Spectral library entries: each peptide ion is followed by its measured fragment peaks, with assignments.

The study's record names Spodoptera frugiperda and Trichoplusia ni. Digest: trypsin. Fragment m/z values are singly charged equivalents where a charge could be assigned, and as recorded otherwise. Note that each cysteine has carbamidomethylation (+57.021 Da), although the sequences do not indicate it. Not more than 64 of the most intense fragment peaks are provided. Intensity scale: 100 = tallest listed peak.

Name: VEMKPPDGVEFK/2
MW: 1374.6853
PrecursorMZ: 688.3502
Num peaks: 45
120.081 2 Imm-F
126.319 2
129.102 28 y1-18
136.075 3
147.389 5
153.156 2
159.976 2
173.087 3
187.144 14
201.123 6 a2
201.993 3
212.141 3
215.139 18
229.118 24 b2
230.245 3
242.149 4
260.144 18
272.161 13
294.182 6 y2
312.181 5
343.206 3
357.074 4
357.250 5
360.157 4 b3
379.209 3
410.958 3
433.232 4
438.270 5
440.264 6
444.725 4 y8(2+)
445.340 3
456.285 5
530.050 4
537.344 5
579.318 5 y5
595.273 5 internal PPDGVE
791.396 5 y7
861.436 5
865.450 22
866.461 40
870.447 5 y8-18
888.449 100 y8
997.502 6
1160.558 5
1161.577 4
Chance of being right: 0.99

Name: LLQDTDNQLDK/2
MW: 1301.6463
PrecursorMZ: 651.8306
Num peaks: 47
128.958 2
129.102 2 y1-18
147.113 4 y1
147.262 2
164.724 2
167.056 10
194.348 2
199.161 3
199.181 53 a2
216.427 2
220.218 2
223.719 2
225.043 10
225.774 2
227.176 17 b2
239.095 24
240.095 3
242.150 5 internal LQ
244.093 8 internal QD
262.140 15 y2
262.168 2
285.010 9
299.063 9
315.752 2
341.021 4
355.070 31
359.028 100
375.225 8 y3
418.996 4
429.090 17
430.092 18
442.163 3
503.283 3 y4
557.189 3
574.218 4
586.777 3 y10-17(2+)
617.320 16 y5
629.761 2
684.256 3
732.355 15 y6
833.403 29 y7
912.369 3
931.393 3 y8-17
948.428 63 y8
1058.476 44 y9-18
1059.460 52 y9-17
1076.488 48 y9
Chance of being right: 0.99

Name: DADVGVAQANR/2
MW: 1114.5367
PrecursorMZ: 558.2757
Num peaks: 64
120.081 4
127.087 6
129.102 13 internal VG-28
130.086 8
136.076 6
138.055 56
141.066 5
147.113 12
155.082 14
157.097 4 internal VG
158.092 3 y1-17
159.076 35 a2
169.061 2 b2-18
169.097 2
175.119 12 y1
187.071 47 b2
187.108 17 internal DV-28
200.103 5 internal AQ
202.053 7
205.064 3
212.103 5
215.103 5 internal DV
219.080 5
228.134 2 internal GVA
230.114 7
255.109 2
260.197 8
272.124 8 internal DVG
276.101 4
284.088 6 b3-18
289.162 4 y2
302.098 70 b3
318.145 9
319.107 2
343.167 5
356.145 3
359.119 3
360.199 8 y3
373.173 3
403.235 3
423.260 3
431.230 3
440.176 2 b5-18
445.240 4
458.188 7 b5
471.232 3 y4-17
480.282 2
488.258 11 y4
493.260 2
493.761 2
525.248 2
542.269 4 y5-17
577.335 23
658.363 16 y6
691.376 7
698.359 6 y7-17
715.384 100 y7
814.452 16 y8
831.437 17
895.433 4
896.438 6
903.406 2
914.478 3
929.479 10 y9
Chance of being right: 0.99

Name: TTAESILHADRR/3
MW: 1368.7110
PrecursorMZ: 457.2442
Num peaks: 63
129.103 2
130.087 19
136.076 3
145.097 2 internal TA-28
147.389 2
147.396 2
155.082 2 internal TA-18
157.097 8
158.114 1
159.077 2
166.114 1 y2(2+)
173.092 3 internal TA
173.128 2 internal SI-28
175.105 17 a2
175.121 6 y1
176.111 1
178.232 6
184.108 1
185.092 9 b2-18
201.088 2 internal AE
201.125 2 internal SI
203.103 10 b2
230.113 2
244.167 5
246.154 1
272.174 2
288.119 2 internal AES
313.212 3 y2-18
314.194 1 y2-17
319.163 1 y5-17(2+)
324.131 2 internal HAD
327.678 5 y5(2+)
331.220 16 y2
375.711 1 y6-17(2+)
430.896 1
437.224 4
440.760 1 y7(2+)
449.252 2
475.766 4 y8-17(2+)
517.278 1 y4
540.783 2
567.301 2
594.314 2
612.314 1
613.319 4
617.325 1
637.322 6 y5-17
639.835 2
647.314 2
750.398 6 y6-17
767.426 4 y6
818.447 1
837.415 7
967.550 22 y8
1011.514 2
1078.578 11 y9-18
1096.589 33 y9
1150.602 6 y10-17
1167.625 100 y10
1251.653 7 y11-17
1268.666 25 y11
1307.683 4
1318.609 1
Chance of being right: 0.99

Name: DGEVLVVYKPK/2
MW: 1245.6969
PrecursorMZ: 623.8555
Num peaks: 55
120.081 9
129.102 25 y1-18
136.076 4 Imm-Y
147.113 6 y1
167.669 4
173.056 20 b2
175.119 7
185.165 8 internal VL-28
197.128 10
201.125 6 internal EV-28
209.103 5
213.160 7 internal VL
215.140 56
219.150 11
229.118 7 internal EV
232.141 10
243.134 16
244.163 35 y2
247.143 11
274.105 6 a3
284.087 9 b3-18
292.166 32 internal YK
302.098 100 b3
312.228 10 internal VLV
354.147 5
372.261 25 y3
401.169 33 b4
490.312 7
514.254 19 b5
535.325 9 y4
604.317 7
634.398 38 y5
634.857 10
642.797 7
678.318 6
703.976 6
716.350 7
733.463 73 y6
763.423 10
771.434 8
775.439 6
804.398 6
812.930 7
814.395 7
846.547 98 y7
945.606 17 y8
946.623 8
968.436 9
969.414 16
970.436 7
1068.492 6
1155.541 7
1246.672 69
1512.698 59
1625.795 18
Chance of being right: 0.99

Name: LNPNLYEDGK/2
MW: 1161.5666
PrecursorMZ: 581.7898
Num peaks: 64
129.102 7 y1-18
130.086 2 y1-17
141.102 1
145.060 2 internal DG-28
147.113 5 y1
167.082 1
173.056 7 internal DG
178.235 4
183.113 11
184.108 1 internal NP-28
187.108 4 y2-17
198.088 2
200.140 7 a2
204.135 11 y2
211.108 11 b2-17
212.104 13 internal NP
216.098 2
228.134 14 b2
234.145 4
251.150 1
270.073 2
272.123 1
285.134 5
288.083 29
308.170 6
319.162 5 y3
321.177 6
325.186 7 b3
359.157 2
387.148 1
388.709 2
422.206 1 b4-17
426.155 1
430.194 2 y4-18
443.229 1
444.174 5
448.205 8 y4
455.242 2
459.717 4 y8-17(2+)
469.245 2
488.251 2 internal PNLY
495.760 2
589.299 1
605.305 24
611.268 18 y5
617.294 3 internal PNLYE
694.307 1
718.392 6
723.352 2
724.355 14 y6
732.319 6 internal PNLYED
757.388 2
775.412 42
821.371 2 y7-17
838.395 19 y7
874.478 18
917.438 1 y8-18
918.418 2 y8-17
935.449 100 y8
1046.529 3
1049.483 2 y9
1060.474 2
1144.541 3
1161.565 12
Chance of being right: 0.99